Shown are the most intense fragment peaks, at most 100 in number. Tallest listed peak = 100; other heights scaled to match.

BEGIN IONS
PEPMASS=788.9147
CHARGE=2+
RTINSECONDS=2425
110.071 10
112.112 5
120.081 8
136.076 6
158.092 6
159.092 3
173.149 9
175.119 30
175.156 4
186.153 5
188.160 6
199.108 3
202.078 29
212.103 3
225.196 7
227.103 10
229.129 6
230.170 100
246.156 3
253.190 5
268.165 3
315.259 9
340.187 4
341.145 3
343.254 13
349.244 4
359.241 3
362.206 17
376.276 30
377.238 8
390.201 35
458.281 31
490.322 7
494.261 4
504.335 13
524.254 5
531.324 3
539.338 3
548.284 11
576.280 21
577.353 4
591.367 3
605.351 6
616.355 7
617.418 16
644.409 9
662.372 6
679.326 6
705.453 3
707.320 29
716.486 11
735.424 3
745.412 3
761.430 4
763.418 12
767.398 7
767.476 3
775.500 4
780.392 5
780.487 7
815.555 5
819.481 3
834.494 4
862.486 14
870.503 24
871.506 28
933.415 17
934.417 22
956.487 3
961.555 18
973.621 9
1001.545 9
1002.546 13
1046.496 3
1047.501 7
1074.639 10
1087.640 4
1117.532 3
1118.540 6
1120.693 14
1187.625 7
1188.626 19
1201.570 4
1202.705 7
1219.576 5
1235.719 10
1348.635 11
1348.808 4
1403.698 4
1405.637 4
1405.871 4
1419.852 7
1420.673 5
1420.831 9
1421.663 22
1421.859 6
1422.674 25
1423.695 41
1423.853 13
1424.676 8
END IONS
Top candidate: [TMT6plex]-C[Carbamidomethyl]WMPEIATLAR
Certainty: very strong, 99%
PTMs: a TMT 6/10/11-plex tag on the N-terminus and carbamidomethylation on C1
Chemical formula: C67[13C]4H114N17[15N]O18S2
Source protein: Ribose 5-phosphate isomerase B (rpiB, A0AAD0YU03)
Protein positions: 87-97
Termini: one end was not made by the enzyme
Residues whose order the peaks leave open: P4-E5
Fragment matches:
158.092: y1-NH3
159.092: Imm-W
175.119: y1
229.129: y2-NH3
230.170: tag ion
246.156: y2
340.187: int. PEI
359.241: y3
362.206: a1
390.201: b1
531.324: y5
548.284: a2
576.280: b2
644.409: y6
679.326: a3
707.320: b3
780.392: prec-NH3^2
870.503: y8
933.415: b5
1001.545: y9
1046.496: b6
1117.532: b7
1187.625: y10

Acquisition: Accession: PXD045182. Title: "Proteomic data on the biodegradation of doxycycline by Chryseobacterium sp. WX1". The material is from Chryseobacterium sp. P567. Proteolysis was carried out with trypsin. Spectra were acquired by HCD fragmentation; the instrument was Orbitrap Exploris 480.